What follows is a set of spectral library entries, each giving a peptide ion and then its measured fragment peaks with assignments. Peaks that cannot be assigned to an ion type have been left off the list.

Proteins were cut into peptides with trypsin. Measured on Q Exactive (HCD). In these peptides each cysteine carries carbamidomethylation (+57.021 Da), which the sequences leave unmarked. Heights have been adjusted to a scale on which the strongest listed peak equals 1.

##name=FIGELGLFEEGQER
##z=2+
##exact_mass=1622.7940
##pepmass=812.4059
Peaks
120.0806; 0.411 (imm. F)
175.1187; 0.165 (y1)
233.1647; 0.752 (a2)
261.1592; 0.323 (b2)
489.2415; 0.312 (y4)
618.2802; 0.241 (y5)
894.3910; 0.737 (y7)
1064.4906; 1.000 (y9)
1177.5815; 0.399 (y10)
1363.6466; 0.802 (y12)
Match confidence: 99%